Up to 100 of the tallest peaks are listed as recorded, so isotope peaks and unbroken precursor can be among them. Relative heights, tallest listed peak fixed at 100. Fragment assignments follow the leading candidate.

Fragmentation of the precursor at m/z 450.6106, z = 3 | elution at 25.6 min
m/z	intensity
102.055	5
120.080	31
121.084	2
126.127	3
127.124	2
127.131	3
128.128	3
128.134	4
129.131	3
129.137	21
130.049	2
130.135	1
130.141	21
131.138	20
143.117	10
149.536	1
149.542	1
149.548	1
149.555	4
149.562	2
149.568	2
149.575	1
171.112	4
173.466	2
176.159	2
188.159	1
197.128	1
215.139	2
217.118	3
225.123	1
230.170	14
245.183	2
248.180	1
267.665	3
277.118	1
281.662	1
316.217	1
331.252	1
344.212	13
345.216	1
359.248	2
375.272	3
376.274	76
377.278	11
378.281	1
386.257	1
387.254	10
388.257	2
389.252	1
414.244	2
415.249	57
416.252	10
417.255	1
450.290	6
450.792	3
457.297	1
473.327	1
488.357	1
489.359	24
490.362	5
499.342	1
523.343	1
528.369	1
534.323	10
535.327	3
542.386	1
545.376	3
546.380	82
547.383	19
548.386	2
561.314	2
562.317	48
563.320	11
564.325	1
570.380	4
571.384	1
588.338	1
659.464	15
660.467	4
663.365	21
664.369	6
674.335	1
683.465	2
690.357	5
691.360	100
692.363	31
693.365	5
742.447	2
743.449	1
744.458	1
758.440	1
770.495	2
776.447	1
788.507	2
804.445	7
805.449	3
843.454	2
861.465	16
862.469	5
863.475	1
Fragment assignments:
| m/z | ion |
|---|---|
| 102.06 | immonium E |
| 120.08 | immonium F |
| 121.08 | immonium F M+1 |
| 126.13 | tag reporter |
| 127.12 | tag reporter |
| 127.13 | tag reporter |
| 128.13 | tag reporter |
| 128.13 | tag reporter |
| 129.13 | tag reporter |
| 129.14 | tag reporter |
| 130.14 | tag reporter |
| 130.14 | tag reporter |
| 131.14 | tag reporter |
| 143.12 | internal LG-CO |
| 171.11 | internal LG |
| 230.17 | tag ion |
| 245.18 | y2²⁺ |
| 277.12 | internal FE |
| 316.22 | a1 |
| 344.21 | b1 |
| 345.22 | b1 M+1 |
| 359.25 | y1-NH3 |
| 376.27 | y1 |
| 377.28 | y1 M+1 |
| 378.28 | y1 M+2 |
| 387.25 | a2 |
| 388.26 | a2 M+1 |
| 415.25 | b2 |
| 416.25 | b2 M+1 |
| 417.26 | b2 M+2 |
| 489.36 | y2 |
| 490.36 | y2 M+1 |
| 528.37 | y3-H2O |
| 534.32 | a3 |
| 535.33 | a3 M+1 |
| 546.38 | y3 |
| 547.38 | y3 M+1 |
| 548.39 | y3 M+2 |
| 562.32 | b3 |
| 563.32 | b3 M+1 |
| 564.33 | b3 M+2 |
| 659.46 | y4 |
| 660.47 | y4 M+1 |
| 663.37 | a4 |
| 664.37 | a4 M+1 |
| 674.34 | b4-NH3 |
| 691.36 | b4 |
| 692.36 | b4 M+1 |
| 693.37 | b4 M+2 |
| 770.50 | y5-H2O |
| 776.45 | a5 |
| 788.51 | y5 |
| 804.45 | b5 |
| 805.45 | b5 M+1 |
| 843.45 | b6-H2O |
| 861.47 | b6 |
| 862.47 | b6 M+1 |
| 863.48 | b6 M+2 |
Candidate: [TMT6plex]-NAFELGLK[TMT6plex]
Probability: 99%
Lower-ranked matches: none found
Chemical formula: C57[13C]8H106N12[15N]2O16; Calculated monoisotopic mass: 1348.8120 Da; Error: -1.5 ppm; Bond coverage: 7 of 7; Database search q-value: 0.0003; Protein: Glutamate dehydrogenase (CTHT_0027970, G0S7F6); Position in protein: 405-412; Taxon: Chaetomium thermophilum; Observed mass: 1348.810 Da; Residues whose order the peaks leave open: none

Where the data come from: Sample from Thermochaetoides thermophila. Recorded for this sample: strain: CGMCC 3.17990; material: mycelium; medium: CCM medium; time: 3 days growth; temperature: 30, 50 and 55 °C mixed in one TMT set; fraction: 13. The sample was digested using trypsin. MS instrument: Q Exactive Plus | fragmentation: HCD.